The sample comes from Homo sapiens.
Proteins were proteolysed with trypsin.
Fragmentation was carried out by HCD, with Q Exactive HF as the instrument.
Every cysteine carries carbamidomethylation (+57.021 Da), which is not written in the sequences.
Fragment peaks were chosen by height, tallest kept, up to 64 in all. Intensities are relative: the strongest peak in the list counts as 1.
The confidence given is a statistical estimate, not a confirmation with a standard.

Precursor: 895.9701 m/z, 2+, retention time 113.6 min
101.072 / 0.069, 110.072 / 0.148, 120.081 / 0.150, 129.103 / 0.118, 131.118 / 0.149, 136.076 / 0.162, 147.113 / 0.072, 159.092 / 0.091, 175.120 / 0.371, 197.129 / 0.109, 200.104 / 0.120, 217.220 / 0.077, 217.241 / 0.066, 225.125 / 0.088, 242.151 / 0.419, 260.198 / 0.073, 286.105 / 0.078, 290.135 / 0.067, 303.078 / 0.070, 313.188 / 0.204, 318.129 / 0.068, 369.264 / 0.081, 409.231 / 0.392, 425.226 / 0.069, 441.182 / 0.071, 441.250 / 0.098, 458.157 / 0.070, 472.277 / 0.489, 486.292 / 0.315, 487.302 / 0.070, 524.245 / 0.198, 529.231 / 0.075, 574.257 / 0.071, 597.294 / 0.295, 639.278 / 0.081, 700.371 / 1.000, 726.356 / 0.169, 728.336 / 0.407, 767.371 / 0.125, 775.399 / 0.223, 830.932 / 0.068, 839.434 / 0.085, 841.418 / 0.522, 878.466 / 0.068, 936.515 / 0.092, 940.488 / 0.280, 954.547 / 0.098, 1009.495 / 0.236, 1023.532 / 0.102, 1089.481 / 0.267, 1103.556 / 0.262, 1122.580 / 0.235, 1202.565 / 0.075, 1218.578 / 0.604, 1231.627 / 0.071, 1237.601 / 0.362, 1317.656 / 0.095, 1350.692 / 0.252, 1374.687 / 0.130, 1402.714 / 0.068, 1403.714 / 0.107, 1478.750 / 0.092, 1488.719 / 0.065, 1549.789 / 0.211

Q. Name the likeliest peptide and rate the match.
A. {"LQAQLDLIEKDYADR": 0.99}

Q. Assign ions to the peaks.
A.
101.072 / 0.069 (immonium Q), 110.072 / 0.148 (unknown), 120.081 / 0.150 (unknown), 129.103 / 0.118 (unknown), 131.118 / 0.149 (unknown), 136.076 / 0.162 (immonium Y), 147.113 / 0.072 (unknown), 159.092 / 0.091 (unknown), 175.120 / 0.371 (y1), 197.129 / 0.109 (unknown), 200.104 / 0.120 (unknown), 217.220 / 0.077 (unknown), 217.241 / 0.066 (unknown), 225.125 / 0.088 (b2-NH3), 242.151 / 0.419 (b2), 260.198 / 0.073 (unknown), 286.105 / 0.078 (unknown), 290.135 / 0.067 (unknown), 303.078 / 0.070 (unknown), 313.188 / 0.204 (b3), 318.129 / 0.068 (unknown), 369.264 / 0.081 (unknown), 409.231 / 0.392 (unknown), 425.226 / 0.069 (unknown), 441.182 / 0.071 (unknown), 441.250 / 0.098 (b4), 458.157 / 0.070 (unknown), 472.277 / 0.489 (unknown), 486.292 / 0.315 (unknown), 487.302 / 0.070 (unknown), 524.245 / 0.198 (y4), 529.231 / 0.075 (unknown), 574.257 / 0.071 (unknown), 597.294 / 0.295 (unknown), 639.278 / 0.081 (y5), 700.371 / 1.000 (unknown), 726.356 / 0.169 (unknown), 728.336 / 0.407 (unknown), 767.371 / 0.125 (y6), 775.399 / 0.223 (y13^2), 830.932 / 0.068 (unknown), 839.434 / 0.085 (y14^2), 841.418 / 0.522 (unknown), 878.466 / 0.068 (unknown), 936.515 / 0.092 (unknown), 940.488 / 0.280 (unknown), 954.547 / 0.098 (unknown), 1009.495 / 0.236 (y8), 1023.532 / 0.102 (unknown), 1089.481 / 0.267 (unknown), 1103.556 / 0.262 (unknown), 1122.580 / 0.235 (y9), 1202.565 / 0.075 (unknown), 1218.578 / 0.604 (unknown), 1231.627 / 0.071 (unknown), 1237.601 / 0.362 (y10), 1317.656 / 0.095 (unknown), 1350.692 / 0.252 (y11), 1374.687 / 0.130 (unknown), 1402.714 / 0.068 (unknown), 1403.714 / 0.107 (unknown), 1478.750 / 0.092 (y12), 1488.719 / 0.065 (unknown), 1549.789 / 0.211 (y13)
Probably co-isolated: SSENGVDYVIMGMPHR, charge 2, m/z 896.41; its peaks: 409.231 y3, 597.294 y5, 728.336 y6, 841.418 y7, 940.488 y8, 1103.556 y9, 1218.578 y10, 1488.719 y13